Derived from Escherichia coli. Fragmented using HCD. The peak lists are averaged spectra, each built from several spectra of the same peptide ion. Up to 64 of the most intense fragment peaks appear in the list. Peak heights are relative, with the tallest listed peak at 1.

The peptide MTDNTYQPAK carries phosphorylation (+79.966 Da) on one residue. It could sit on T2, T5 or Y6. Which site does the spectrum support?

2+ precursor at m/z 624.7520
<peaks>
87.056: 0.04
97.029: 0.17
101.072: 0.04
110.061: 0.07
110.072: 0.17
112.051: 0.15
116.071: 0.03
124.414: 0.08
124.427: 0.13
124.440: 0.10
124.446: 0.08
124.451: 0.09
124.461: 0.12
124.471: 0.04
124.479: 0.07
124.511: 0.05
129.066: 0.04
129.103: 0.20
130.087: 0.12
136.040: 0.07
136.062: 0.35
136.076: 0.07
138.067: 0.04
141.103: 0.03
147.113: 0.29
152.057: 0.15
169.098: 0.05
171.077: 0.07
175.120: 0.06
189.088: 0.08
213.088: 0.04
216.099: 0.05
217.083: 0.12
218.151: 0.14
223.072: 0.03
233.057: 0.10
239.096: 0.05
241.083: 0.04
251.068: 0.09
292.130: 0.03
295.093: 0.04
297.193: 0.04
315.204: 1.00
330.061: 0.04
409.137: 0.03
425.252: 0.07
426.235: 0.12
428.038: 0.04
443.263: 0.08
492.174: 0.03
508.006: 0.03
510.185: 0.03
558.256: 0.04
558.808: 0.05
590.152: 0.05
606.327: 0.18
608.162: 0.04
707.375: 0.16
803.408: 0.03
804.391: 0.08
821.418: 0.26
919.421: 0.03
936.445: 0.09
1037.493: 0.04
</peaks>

Site assignment: T2 (MT[Phospho]DNTYQPAK). Putting the modification on T2 matches y6+ at 707.375, y7+ at 821.418 and y8+ at 936.445; putting it on T5 does not. Agreement with y5+ at 606.327, y6+ at 707.375 and y7+ at 821.418 is found for T2 but not for Y6.

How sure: secure
Ion assignments: 87.056 imm N | 101.072 imm Q | 129.103 y1-H2O+ | 130.087 y1-NH3+ | 136.076 imm Y | 141.103 int. PA-CO | 147.113 y1+ | 169.098 int. PA | 216.099 int. NT | 218.151 y2+ | 292.130 int. YQ | 297.193 y3-H2O+ | 315.204 y3+ | 425.252 y4-H2O+ | 426.235 y4-NH3+ | 443.263 y4+ | 606.327 y5+ | 707.375 y6+ | 803.408 y7-H2O+ | 804.391 y7-NH3+ | 821.418 y7+ | 919.421 y8-NH3+ | 936.445 y8+